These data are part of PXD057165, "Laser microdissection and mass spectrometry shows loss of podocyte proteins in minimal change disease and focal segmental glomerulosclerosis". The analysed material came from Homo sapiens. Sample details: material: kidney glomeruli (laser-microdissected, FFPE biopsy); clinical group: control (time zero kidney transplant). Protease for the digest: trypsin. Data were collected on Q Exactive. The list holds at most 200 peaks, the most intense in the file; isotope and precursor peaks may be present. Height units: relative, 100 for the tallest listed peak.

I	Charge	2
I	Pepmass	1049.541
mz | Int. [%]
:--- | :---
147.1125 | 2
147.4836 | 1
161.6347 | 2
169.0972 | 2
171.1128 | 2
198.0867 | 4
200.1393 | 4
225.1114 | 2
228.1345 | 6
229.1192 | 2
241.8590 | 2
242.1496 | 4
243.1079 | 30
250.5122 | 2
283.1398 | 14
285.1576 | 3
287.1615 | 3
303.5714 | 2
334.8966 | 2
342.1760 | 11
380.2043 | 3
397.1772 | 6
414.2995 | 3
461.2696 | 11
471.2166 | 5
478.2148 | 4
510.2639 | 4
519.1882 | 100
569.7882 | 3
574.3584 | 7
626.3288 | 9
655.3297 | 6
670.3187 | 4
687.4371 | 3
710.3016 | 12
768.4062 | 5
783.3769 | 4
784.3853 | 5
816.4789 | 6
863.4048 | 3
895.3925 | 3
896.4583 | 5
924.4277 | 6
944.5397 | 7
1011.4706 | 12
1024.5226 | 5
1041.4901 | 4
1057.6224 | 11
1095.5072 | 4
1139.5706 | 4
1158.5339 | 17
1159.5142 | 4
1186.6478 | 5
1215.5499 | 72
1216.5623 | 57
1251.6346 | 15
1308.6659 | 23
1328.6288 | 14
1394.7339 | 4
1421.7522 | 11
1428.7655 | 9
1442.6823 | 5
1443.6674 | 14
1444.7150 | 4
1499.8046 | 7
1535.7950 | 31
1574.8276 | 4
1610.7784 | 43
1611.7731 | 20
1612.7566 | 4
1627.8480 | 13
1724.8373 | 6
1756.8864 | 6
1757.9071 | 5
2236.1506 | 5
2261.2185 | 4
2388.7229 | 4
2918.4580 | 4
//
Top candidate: (+57.02)-GQVEQANQELQELIQSVK [favoured]
Labelled peaks: 147.1125 y1, 243.1079 b2, 342.1760 b3, 461.2696 y4, 471.2166 b4, 574.3584 y5, 670.3187 b6, 687.4371 y6, 816.4789 y7, 895.3925 b8-NH3, 944.5397 y8, 1057.6224 y9, 1428.7655 y12, 1499.8046 y13, 1627.8480 y14, 1756.8864 y15